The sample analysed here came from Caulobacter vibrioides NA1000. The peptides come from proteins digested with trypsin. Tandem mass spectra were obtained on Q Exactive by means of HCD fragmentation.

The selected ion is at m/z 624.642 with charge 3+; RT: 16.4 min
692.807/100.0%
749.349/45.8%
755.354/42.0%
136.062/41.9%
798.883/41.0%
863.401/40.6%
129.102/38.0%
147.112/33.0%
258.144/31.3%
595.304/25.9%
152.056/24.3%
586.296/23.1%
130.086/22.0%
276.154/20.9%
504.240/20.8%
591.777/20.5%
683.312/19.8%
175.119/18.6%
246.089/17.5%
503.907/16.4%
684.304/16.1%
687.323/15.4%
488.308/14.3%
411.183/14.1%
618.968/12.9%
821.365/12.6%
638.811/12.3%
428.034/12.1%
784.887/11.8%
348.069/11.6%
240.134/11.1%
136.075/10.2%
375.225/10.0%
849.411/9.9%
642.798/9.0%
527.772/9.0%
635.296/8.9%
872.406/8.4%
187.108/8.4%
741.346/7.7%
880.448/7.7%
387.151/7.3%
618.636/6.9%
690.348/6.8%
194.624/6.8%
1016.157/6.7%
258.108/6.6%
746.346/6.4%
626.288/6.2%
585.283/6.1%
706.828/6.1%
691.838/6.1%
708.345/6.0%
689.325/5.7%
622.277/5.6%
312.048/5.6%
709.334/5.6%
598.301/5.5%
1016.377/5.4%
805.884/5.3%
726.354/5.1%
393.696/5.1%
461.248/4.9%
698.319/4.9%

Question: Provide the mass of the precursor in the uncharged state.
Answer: Taking the proton mass 1.00728 off the m/z and then multiplying by 3 gives 1870.904 Da.

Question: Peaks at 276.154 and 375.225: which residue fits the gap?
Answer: The gap equals 99.071 and corresponds to valine (V), which has a residue mass of 99.068.

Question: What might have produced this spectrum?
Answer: DRNAPEERVDSDIVEK (99%)

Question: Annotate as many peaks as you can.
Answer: 147.11 y1 | 276.15 y2 | 375.23 y3 | 488.31 y4 | 595.30 y10^2+ | 708.35 y12^2+ | 683.31 b6 | 591.78 b10^2+ | 635.30 b11^2+ | 692.81 b12^2+ | 749.35 b13^2+ | 798.88 b14^2+ | 863.40 b15^2+ | 129.10 y1-H2O | 130.09 y1-NH3 | 258.14 y2-H2O | 586.30 y10-H2O^2+ | 626.29 b11-H2O^2+ | 618.64 p-H2O^3+ | 618.97 p-NH3^3+

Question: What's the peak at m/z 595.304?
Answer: mz=595.304; ion=y10^2+; description=the last 10 residues (ERVDSDIVEK), charge 2+

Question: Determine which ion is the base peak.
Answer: Ion b12^2+ is the peak at m/z 692.807: the first 12 residues (DRNAPEERVDSD), charge 2+.